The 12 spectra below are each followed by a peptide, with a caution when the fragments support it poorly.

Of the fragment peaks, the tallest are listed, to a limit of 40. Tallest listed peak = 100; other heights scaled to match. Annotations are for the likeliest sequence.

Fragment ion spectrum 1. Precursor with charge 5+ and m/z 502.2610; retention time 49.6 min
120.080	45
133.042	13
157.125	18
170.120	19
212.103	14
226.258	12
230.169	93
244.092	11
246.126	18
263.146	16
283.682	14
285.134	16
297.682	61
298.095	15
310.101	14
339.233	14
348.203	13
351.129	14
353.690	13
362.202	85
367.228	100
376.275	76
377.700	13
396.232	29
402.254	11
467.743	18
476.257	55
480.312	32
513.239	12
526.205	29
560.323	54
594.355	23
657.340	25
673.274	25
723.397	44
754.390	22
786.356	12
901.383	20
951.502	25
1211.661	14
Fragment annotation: 376.275 y1, 560.323 y3, 367.228 b1, 480.312 b2, 594.355 b3, 297.682 b3 2+, 723.397 b4, 362.202 b4 2+, 951.502 b6, 476.257 b6 2+, 1211.661 b8, 657.340 y4-NH3, 754.390 y5-NH3, 377.700 y5-NH3 2+, 353.690 b4-NH3 2+, 467.743 b6-NH3 2+, 339.233 a1, 212.103 internal PN, 244.092 internal NE, 285.134 internal FH, 298.095 internal HC(cam), 526.205 internal HC(cam)ID, 120.080 imm F, 133.042 imm C(cam), 230.169 tag ion
Rank 1: (tmt)-HLNEIDLFHC(cam)IDPNDS(-h2o)K(tmt)
Reliability: low
Alternative assignments: (tmt)-HLNEIDLFHC(cam)IDPND(-h2o)SK(tmt) [very low]

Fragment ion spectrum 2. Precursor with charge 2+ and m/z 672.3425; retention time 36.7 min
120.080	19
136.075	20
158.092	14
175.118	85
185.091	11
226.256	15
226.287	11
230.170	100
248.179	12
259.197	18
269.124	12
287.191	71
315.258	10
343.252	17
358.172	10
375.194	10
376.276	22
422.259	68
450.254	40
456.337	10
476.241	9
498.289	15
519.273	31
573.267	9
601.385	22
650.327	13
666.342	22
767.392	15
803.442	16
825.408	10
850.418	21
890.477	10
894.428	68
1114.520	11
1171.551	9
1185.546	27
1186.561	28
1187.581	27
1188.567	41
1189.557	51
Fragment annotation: 175.118 y1, 375.194 y3, 476.241 y4, 825.408 y7, 894.428 y8, 287.191 b1, 450.254 b2, 519.273 b3, 666.342 b4, 767.392 b5, 158.092 y1-NH3, 358.172 y3-NH3, 259.197 a1, 422.259 a2, 120.080 imm F, 136.075 imm Y, 230.170 tag ion
Rank 1: (tmt)-GYS(-h2o)FTTTAER
Reliability: high
Elemental formula: C57[13C]4H91N14[15N]O19 | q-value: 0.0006

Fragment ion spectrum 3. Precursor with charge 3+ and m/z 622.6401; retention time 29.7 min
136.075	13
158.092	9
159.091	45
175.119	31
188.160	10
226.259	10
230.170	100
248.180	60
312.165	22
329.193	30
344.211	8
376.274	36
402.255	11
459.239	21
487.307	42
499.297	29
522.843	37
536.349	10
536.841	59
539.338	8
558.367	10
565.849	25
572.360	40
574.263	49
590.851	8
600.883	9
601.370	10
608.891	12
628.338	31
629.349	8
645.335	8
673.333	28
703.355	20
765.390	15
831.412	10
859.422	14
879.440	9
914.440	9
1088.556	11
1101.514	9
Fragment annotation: 175.119 y1, 329.193 y3, 499.297 y5, 628.338 y6, 765.390 y7, 879.440 y8, 344.211 b1, 459.239 b2, 574.263 b3, 673.333 b4, 1101.514 b7, 158.092 y1-NH3, 312.165 y3-NH3, 645.335 a4, 159.091 imm W, 230.170 tag ion
Rank 1: (tmt)-NN(deam)DVWQNHEAVPGR
Reliability: high
Alternative assignments: (tmt)-N(deam)NDVWQNHEAVPGR [very low]
Elemental formula: C77[13C]4H121N24[15N]O26 | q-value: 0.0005

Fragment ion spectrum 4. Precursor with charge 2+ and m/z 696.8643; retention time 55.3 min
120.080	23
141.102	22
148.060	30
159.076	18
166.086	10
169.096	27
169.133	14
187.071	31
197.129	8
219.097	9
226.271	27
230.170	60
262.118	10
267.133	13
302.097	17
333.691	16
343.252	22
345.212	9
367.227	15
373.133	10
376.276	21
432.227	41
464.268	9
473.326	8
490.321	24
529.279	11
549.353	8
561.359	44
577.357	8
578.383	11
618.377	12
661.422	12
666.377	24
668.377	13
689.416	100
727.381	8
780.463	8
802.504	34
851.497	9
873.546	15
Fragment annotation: 148.060 y1, 219.097 y2, 343.252 b1, 490.321 b2, 561.359 b3, 689.416 b4, 802.504 b5, 661.422 a4, 302.097 internal GED, 373.133 internal AGED, 120.080 imm F, 230.170 tag ion
Rank 1: (tmt)-LFAQLAGEDAE
Reliability: very high
Elemental formula: C59[13C]4H98N13[15N]O21 | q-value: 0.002

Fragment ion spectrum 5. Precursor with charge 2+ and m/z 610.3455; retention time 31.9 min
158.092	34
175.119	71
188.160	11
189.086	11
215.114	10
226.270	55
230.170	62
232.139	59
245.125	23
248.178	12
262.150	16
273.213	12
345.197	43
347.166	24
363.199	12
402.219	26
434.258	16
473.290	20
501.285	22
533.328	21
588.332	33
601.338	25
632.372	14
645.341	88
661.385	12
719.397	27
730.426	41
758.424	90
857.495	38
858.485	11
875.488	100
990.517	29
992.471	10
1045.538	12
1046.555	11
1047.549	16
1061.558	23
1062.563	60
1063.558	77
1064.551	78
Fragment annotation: 175.119 y1, 262.150 y2, 363.199 y3, 632.372 y6, 719.397 y7, 875.488 y9, 345.197 b1, 402.219 b2, 501.285 b3, 645.341 b5, 758.424 b6, 857.495 b7, 158.092 y1-NH3, 245.125 y2-NH3, 473.290 a3, 730.426 a6, 601.338 parent-H2O 2+, 189.086 internal TS, 230.170 tag ion
Rank 1: (tmt)-N(deam)GVSGLVTSR
Reliability: very high
Elemental formula: C48[13C]4H91N14[15N]O18 | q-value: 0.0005

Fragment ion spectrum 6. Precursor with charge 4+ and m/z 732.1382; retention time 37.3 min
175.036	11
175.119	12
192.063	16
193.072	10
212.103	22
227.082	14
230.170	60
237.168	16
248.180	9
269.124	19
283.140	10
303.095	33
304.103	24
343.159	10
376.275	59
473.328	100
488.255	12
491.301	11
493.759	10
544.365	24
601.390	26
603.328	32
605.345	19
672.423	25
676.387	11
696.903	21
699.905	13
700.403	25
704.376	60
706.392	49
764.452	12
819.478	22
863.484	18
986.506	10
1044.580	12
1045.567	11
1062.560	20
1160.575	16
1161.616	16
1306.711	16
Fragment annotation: 376.275 y1, 473.328 y2, 237.168 y2 2+, 544.365 y3, 672.423 y4, 1044.580 y8, 603.328 b4, 704.376 b5, 986.506 b8, 1160.575 b10, 269.124 internal PGN, 283.140 internal PNA, 343.159 internal ASSP, 230.170 tag ion
Rank 1: (tmt)-GTSQTPNASSPGNPTALAN(deam)GTVQAPK(tmt)
Reliability: high
Elemental formula: C118[13C]8H207N33[15N]2O44

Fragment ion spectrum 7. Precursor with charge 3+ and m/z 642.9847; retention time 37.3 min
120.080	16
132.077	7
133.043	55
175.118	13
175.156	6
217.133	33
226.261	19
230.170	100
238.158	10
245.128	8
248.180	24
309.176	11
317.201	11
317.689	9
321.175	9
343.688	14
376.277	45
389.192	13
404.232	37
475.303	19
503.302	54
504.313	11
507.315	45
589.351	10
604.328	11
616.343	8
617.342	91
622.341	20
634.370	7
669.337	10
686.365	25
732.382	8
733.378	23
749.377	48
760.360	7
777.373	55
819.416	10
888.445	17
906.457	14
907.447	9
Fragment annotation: 376.277 y1, 507.315 y2, 622.341 y3, 819.416 y5, 906.457 y6, 317.201 b1, 404.232 b2, 503.302 b3, 617.342 b4, 777.373 b5, 604.328 y3-H2O, 732.382 y4-H2O, 733.378 y4-NH3, 888.445 y6-H2O, 475.303 a3, 589.351 a4, 749.377 a5, 217.133 internal PF-CO, 245.128 internal PF, 120.080 imm F, 133.043 imm C(cam), 230.170 tag ion
Rank 1: (tmt)-SSVNC(cam)PFSS(-h2o)QDMK(tmt)
Reliability: moderate
Alternative assignments: (tmt)-SSVNC(cam)PFS(-h2o)SQDMK(tmt) [very low]

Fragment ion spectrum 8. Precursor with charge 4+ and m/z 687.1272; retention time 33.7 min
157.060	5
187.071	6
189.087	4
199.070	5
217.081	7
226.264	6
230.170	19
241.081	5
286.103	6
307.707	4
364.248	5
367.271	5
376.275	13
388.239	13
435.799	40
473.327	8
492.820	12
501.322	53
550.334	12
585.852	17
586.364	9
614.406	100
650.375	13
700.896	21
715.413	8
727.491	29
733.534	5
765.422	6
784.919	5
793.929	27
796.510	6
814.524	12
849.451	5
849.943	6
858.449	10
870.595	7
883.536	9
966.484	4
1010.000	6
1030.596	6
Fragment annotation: 376.275 y1, 733.534 y2, 367.271 y2 2+, 870.595 y3, 435.799 y3 2+, 492.820 y4 2+, 550.334 y5 2+, 585.852 y6 2+, 650.375 y7 2+, 700.896 y8 2+, 765.422 y9 2+, 793.929 y10 2+, 858.449 y11 2+, 966.484 y13 2+, 1010.000 y14 2+, 388.239 b2, 501.322 b3, 614.406 b4, 727.491 b5, 814.524 b6, 1030.596 b8, 784.919 y10-H2O 2+, 849.451 y11-H2O 2+, 849.943 y11-NH3 2+, 796.510 b6-H2O, 883.536 b7-H2O, 473.327 a3, 187.071 internal EG, 189.087 internal SE-CO, 199.070 internal SE-H2O, 217.081 internal SE, 230.170 tag ion
Rank 1: (tmt)-GTILISSEEGETEAN(deam)NHK(tmt)K(tmt)
Reliability: high
Alternative assignments: (tmt)-GTILISSEEGETEANN(deam)HK(tmt)K(tmt) [very low]
Elemental formula: C109[13C]12H200N27[15N]3O41 | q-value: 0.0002

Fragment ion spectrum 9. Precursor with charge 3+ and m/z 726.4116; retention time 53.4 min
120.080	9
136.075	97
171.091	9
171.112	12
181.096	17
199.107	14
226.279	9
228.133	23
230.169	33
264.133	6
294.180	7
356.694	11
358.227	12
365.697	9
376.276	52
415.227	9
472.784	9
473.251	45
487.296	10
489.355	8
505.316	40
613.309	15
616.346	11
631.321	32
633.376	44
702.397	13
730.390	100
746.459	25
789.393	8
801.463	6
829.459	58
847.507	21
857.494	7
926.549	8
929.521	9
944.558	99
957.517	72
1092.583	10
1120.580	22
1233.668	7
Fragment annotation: 376.276 y1, 505.316 y2, 633.376 y3, 746.459 y4, 847.507 y5, 944.558 y6, 472.784 y6 2+, 358.227 b1, 473.251 b2, 631.321 b4, 730.390 b5, 829.459 b6, 957.517 b7, 1120.580 b8, 1233.668 b9, 616.346 y3-NH3, 926.549 y6-H2O, 613.309 b4-H2O, 702.397 a5, 801.463 a6, 929.521 a7, 1092.583 a8, 171.112 internal PT-CO, 181.096 internal PT-H2O, 199.107 internal PT, 228.133 internal VQ, 136.075 imm Y, 230.169 tag ion
Rank 1: (tmt)-QN(deam)GTVVQYLPTLQEK(tmt)
Reliability: very high
Elemental formula: C92[13C]8H163N21[15N]2O30 | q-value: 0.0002

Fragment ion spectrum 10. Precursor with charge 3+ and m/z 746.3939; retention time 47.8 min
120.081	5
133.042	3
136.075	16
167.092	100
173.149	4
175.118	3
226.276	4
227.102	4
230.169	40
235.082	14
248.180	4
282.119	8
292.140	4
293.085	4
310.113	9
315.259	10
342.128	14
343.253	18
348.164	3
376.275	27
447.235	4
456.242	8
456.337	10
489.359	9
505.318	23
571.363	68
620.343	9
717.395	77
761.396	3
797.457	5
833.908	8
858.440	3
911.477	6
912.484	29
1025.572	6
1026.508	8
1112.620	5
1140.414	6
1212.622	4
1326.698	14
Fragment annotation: 376.275 y1, 505.318 y2, 620.343 y3, 717.395 y4, 911.477 y5, 456.242 y5 2+, 1026.508 y6, 833.908 y12 2+, 343.253 b1, 456.337 b2, 571.363 b3, 797.457 b5, 912.484 b6, 1025.572 b7, 1326.698 b10, 447.235 y5-H2O 2+, 315.259 a1, 227.102 internal PE, 282.119 internal DH(cam)-CO, 292.140 internal H(cam)P, 310.113 internal DH(cam), 342.128 internal DPE, 230.169 tag ion
Rank 1: (tmt)-LLDPEDISVDH(cam)PDEK(tmt)
Reliability: high
Elemental formula: C92[13C]8H159N21[15N]2O34 | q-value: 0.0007

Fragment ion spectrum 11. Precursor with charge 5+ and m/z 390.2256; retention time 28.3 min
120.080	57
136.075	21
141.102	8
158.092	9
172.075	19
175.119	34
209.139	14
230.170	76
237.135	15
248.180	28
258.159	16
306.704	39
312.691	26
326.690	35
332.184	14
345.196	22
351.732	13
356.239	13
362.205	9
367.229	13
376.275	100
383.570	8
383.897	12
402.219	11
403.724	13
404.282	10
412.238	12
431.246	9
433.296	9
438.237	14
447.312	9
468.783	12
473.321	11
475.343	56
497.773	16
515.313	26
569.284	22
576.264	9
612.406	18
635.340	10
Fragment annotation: 376.275 y1, 475.343 y2, 612.406 y3, 306.704 y3 2+, 356.239 y4 2+, 515.313 b2, 258.159 b2 2+, 326.690 b3 2+, 403.724 b5 2+, 438.237 b6 2+, 569.284 b8 2+, 635.340 b3-NH3, 209.139 internal VH-CO, 237.135 internal VH, 120.080 imm F, 230.170 tag ion
Rank 1: (tmt)-ERHPGS(-h2o)FDVVHVK(tmt)
Reliability: high
Elemental formula: C83[13C]8H141N23[15N]2O22 | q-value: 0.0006

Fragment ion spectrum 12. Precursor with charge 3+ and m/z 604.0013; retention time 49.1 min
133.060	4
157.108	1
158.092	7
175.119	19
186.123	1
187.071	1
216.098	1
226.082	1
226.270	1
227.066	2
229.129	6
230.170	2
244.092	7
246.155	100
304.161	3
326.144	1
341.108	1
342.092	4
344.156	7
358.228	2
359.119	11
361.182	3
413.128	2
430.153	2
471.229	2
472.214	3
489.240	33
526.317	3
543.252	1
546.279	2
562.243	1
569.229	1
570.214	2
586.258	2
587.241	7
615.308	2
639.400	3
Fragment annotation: 175.119 y1, 304.161 y2, 615.308 y5, 358.228 b1, 526.317 b3, 639.400 b4, 157.108 y1-H2O, 158.092 y1-NH3, 230.170 tag ion
Rank 1: (tmt)-QPAIISQLDPVN(deam)ER
Reliability: moderate

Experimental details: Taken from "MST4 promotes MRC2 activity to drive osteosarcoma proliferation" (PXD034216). Organism of origin: Homo sapiens. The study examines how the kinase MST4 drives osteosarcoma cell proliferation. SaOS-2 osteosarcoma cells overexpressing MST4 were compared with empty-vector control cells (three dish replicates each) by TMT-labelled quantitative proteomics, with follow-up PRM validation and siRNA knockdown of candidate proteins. Sample conditions: strain: SaOS-2; material: osteosarcoma cells; tmt mix: MST4 overexpression and empty vector control, three replicates each. Digestion enzyme: trypsin. MS/MS on Orbitrap Fusion, fragmentation by HCD.